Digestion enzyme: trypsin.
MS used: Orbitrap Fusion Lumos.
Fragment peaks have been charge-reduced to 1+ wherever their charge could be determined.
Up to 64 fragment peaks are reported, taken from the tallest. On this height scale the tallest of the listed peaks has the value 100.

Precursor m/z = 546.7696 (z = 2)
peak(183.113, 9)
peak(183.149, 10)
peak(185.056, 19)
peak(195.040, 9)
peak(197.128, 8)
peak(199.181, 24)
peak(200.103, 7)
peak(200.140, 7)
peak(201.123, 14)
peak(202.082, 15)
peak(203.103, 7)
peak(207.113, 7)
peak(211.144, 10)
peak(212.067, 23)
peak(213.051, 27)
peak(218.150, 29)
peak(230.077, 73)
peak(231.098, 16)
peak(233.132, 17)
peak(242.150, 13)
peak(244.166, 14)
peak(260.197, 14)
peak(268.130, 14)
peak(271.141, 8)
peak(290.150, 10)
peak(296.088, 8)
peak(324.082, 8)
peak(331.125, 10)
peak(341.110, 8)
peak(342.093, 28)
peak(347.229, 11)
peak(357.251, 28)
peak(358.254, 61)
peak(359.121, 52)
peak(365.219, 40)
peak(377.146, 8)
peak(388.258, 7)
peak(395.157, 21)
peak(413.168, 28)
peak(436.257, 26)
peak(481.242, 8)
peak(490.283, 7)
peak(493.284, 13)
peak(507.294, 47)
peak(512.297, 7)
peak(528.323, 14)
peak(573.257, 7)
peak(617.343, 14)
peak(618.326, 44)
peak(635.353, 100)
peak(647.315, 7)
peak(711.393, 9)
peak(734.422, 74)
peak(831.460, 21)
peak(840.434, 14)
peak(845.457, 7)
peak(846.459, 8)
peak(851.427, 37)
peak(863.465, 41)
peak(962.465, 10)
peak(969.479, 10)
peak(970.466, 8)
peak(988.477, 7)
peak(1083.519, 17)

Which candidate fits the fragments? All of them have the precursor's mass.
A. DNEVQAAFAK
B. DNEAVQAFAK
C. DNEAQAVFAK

A, namely DNEVQAAFAK. For the b and y ions, the match counts are 9 for A, 7 for B and 6 for C.

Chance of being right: 0.99
Marked peaks: 635.353 [y6], 734.422 [y7], 230.077 [b2], 359.121 [b3], 507.294 [y5], 618.326 [y6-NH3], 863.465 [y8], 365.219 [y3], 218.150 [y2], 342.093 [b3-NH3], 213.051 [b2-NH3], 436.257 [y4], 212.067 [b2-H2O], 202.082 [a2], 201.123 [y2-NH3], 290.150 [internal AAF], 331.125 [a3], 341.110 [b3-H2O], 271.141 [internal QAA], 200.140 [y2-H2O], 845.457 [y8-H2O], 200.103 [internal QA]